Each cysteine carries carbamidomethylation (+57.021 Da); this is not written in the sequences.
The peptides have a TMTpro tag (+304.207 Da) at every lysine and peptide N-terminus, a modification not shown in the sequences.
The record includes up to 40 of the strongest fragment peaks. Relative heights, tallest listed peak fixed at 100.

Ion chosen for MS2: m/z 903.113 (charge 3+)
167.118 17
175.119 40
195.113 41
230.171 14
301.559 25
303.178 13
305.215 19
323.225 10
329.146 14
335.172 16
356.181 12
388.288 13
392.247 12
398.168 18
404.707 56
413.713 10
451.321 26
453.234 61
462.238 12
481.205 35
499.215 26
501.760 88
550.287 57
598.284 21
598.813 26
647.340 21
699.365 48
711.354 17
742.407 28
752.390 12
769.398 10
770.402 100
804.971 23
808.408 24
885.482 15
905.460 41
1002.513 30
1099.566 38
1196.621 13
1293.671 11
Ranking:
* SSYGAPPSAPPPPPPPPPQGGS(ph)QR - almost certain, 99%
Modifications: phosphorylation on S22; Chemical formula: C112[13C]7H181N30[15N]2O38P; Monoisotopic mass: 2706.3128 Da; Intensity explained: 74%; Organism: Mus musculus
Labelled peaks: {"770.402": "b5", "501.760": "y10-H3PO4++", "453.234": "y9-H3PO4++", "550.287": "y11-H3PO4++", "404.707": "y8-H3PO4++", "699.365": "b4", "905.460": "y9-H3PO4", "195.113": "internal-PP", "175.119": "y1", "1099.566": "y11-H3PO4", "1002.513": "y10-H3PO4", "742.407": "a5", "598.813": "y12-H3PO4++", "808.408": "y8-H3PO4", "647.340": "y13-H3PO4++", "305.215": "whole tag", "167.118": "internal-PP-CO", "711.354": "y7-H3PO4", "1196.621": "y12-H3PO4", "303.178": "y2", "752.390": "b5-H2O", "356.181": "y7-H3PO4++", "392.247": "b1", "1293.671": "y13-H3PO4"}

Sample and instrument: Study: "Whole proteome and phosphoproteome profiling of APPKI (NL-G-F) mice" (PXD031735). The sample was obtained from Mus musculus. Conditions of this sample: material: brain. Proteolysis was carried out with trypsin. Mass spectrometer Q Exactive HF, fragmentation HCD.